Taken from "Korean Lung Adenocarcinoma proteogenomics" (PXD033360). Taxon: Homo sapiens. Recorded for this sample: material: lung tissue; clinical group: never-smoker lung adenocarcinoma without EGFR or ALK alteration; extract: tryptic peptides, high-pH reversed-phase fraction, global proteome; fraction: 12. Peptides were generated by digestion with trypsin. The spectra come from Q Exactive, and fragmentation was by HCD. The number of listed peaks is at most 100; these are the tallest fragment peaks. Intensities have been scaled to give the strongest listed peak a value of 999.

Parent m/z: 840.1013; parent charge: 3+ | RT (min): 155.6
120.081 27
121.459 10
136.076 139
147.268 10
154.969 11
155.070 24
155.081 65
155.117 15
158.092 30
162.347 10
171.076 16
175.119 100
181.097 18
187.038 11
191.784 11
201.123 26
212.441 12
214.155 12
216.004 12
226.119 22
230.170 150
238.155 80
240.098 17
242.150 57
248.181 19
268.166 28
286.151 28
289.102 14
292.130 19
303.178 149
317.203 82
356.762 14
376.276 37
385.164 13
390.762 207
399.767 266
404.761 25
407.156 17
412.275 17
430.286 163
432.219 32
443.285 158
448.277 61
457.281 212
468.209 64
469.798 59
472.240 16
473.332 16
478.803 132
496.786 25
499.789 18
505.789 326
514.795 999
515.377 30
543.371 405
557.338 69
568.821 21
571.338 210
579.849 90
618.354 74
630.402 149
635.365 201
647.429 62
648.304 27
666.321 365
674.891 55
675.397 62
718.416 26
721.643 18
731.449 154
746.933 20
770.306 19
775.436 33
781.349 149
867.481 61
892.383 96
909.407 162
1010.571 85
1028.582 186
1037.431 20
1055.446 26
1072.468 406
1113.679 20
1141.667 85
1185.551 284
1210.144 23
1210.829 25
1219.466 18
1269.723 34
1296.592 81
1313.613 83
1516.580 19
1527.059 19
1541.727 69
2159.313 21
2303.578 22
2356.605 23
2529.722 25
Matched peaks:
120.081	immonium F
136.076	immonium Y
158.092	y(1)-NH3
175.119	y(1)
230.170	intact tag
286.151	y(2)-NH3
303.178	y(2)
317.203	b(1)
407.156	internal-YQD
412.275	b(2)-H2O
430.286	b(2)
432.219	y(3)
515.377	a(3)
543.371	b(3)
630.402	b(4)
648.304	y(5)-H2O
666.321	y(5)
781.349	y(6)
892.383	y(7)-NH3
909.407	y(7)
1028.582	b(8)-CH4SO
1055.446	y(8)-NH3
1072.468	y(8)
1141.667	b(9)-CH4SO
1185.551	y(9)
1269.723	b(10)-CH4SO
1296.592	y(10)-NH3
1313.613	y(10)
1541.727	y(12)
Plausible peptides:
  [TMT6plex]-SLLSM[Oxidation]LSDLQIYQDSFEQR - probable, 90%
Theoretical neutral mass: 2517.2624 Da
Precursor error: +7.8 ppm
Intensity explained: 43%
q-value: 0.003
Taxon: Homo sapiens
Precursor neutral mass: 2517.282 Da